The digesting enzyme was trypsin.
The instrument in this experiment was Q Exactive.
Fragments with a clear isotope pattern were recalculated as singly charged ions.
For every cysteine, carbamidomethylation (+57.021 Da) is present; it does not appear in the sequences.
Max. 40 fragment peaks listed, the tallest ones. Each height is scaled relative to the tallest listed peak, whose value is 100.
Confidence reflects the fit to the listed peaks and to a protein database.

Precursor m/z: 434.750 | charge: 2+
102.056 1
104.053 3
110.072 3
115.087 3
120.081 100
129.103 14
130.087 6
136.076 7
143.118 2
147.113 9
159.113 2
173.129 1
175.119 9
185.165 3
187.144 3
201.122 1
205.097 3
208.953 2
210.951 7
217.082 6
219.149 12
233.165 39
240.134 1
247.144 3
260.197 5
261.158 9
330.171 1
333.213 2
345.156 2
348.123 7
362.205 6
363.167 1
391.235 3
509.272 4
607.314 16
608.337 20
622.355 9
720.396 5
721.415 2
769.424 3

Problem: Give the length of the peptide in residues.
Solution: The peptide has 7 residues.

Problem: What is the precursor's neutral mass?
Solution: Computed: 867.485 Da. Method: (m/z − 1.00728) × 2.

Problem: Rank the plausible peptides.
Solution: VFLFTNK
Posterior probability: 0.99

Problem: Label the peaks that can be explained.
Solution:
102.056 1 n/a
104.053 3 n/a
110.072 3 n/a
115.087 3 n/a
120.081 100 imm F
129.103 14 y1-H2O
130.087 6 y1-NH3
136.076 7 n/a
143.118 2 n/a
147.113 9 y1
159.113 2 n/a
173.129 1 n/a
175.119 9 n/a
185.165 3 n/a
187.144 3 n/a
201.122 1 n/a
205.097 3 n/a
208.953 2 n/a
210.951 7 n/a
217.082 6 n/a
219.149 12 a2
233.165 39 n/a
240.134 1 n/a
247.144 3 b2
260.197 5 n/a
261.158 9 y2
330.171 1 n/a
333.213 2 n/a
345.156 2 FTN-H2O internal
348.123 7 n/a
362.205 6 y3
363.167 1 FTN internal
391.235 3 n/a
509.272 4 y4
607.314 16 n/a
608.337 20 b5
622.355 9 y5
720.396 5 n/a
721.415 2 n/a
769.424 3 y6

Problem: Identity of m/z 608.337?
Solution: Ion: b5. m/z: 608.337. Corresponds to the first 5 residues (VFLFT), charge 1+.

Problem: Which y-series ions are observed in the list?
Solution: y1, y2, y3, y4, y5 and y6.

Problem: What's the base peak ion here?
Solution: The peak at m/z 120.081 is the ion imm F, which here means the immonium ion of phenylalanine.